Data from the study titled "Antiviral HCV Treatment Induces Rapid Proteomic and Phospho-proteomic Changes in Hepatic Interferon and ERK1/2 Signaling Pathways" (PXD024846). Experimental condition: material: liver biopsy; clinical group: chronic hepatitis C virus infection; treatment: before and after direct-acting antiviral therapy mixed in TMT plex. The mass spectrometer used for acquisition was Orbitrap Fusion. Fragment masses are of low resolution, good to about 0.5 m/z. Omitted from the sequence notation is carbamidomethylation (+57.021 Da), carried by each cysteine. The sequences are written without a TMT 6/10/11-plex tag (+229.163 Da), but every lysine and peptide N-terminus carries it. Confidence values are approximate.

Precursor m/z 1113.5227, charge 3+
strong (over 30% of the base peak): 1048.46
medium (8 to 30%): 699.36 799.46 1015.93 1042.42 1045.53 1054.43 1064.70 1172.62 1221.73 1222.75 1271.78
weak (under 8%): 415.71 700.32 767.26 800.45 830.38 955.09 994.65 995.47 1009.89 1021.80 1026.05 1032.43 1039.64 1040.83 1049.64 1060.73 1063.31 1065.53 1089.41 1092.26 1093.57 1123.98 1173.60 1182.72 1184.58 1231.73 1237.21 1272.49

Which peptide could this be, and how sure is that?
EKT[Phospho]PS[Phospho]PKEEDEEPES[Phospho]PPEK
Match probability: 0.99

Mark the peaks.
* 699.36 = y4+
* 700.32 = y4+ isotope
* 799.46 = b3-H3PO4+
* 800.45 = b3-H3PO4+ isotope
* 995.47 = y6+
* 1172.62 = b13++ or y16-H3PO4++
* 1221.73 = y16++ or y8+
* 1237.21 = b14++
* 1271.78 = b15-H3PO4++

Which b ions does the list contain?
b14.